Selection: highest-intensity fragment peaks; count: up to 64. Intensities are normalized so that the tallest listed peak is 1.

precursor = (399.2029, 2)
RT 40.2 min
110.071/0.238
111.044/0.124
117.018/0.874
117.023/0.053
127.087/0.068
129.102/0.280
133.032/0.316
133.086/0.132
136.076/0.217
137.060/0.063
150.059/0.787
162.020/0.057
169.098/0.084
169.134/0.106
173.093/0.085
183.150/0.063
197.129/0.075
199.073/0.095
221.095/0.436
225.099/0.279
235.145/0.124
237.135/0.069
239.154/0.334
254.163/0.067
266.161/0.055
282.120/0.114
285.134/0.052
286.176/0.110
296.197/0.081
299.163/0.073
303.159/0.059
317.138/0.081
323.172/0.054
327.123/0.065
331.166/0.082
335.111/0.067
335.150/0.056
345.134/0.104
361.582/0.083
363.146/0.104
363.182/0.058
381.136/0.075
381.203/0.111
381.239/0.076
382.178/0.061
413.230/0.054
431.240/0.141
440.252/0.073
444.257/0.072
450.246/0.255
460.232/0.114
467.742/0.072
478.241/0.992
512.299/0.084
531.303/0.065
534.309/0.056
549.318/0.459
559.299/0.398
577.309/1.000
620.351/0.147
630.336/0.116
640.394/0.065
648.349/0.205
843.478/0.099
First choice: HSGPVVAM, 0.98
Modified residues: none | Molecular formula: C34H56N10O10S | Calculated mass: 796.3902 Da | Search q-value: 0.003 | From protein: Nucleoside diphosphate kinase A (NME1, P15531) | Location: 69-76 | Species: Homo sapiens
Fragment assignments:
110.07  H immonium
150.06  y1
169.13  internal PV-CO
197.13  internal PV
221.10  y2
225.10  b2
282.12  b3
296.20  internal PVV
450.25  a5
460.23  b5-H2O
478.24  b5
549.32  a6
559.30  b6-H2O
577.31  b6
620.35  a7
630.34  b7-H2O
648.35  b7

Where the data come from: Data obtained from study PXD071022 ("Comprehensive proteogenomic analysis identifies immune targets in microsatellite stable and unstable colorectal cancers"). The analysed material came from Homo sapiens. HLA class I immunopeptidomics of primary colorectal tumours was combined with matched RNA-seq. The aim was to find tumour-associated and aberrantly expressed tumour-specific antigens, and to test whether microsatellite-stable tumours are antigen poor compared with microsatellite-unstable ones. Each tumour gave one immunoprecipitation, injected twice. Sample details: material: primary tumor tissue (colon); clinical group: mucinous adenocarcinoma; extract: HLA class I peptides (W6/32 immunoprecipitation). Digestion protocol: none (no protease). Instrument used: Orbitrap Ascend.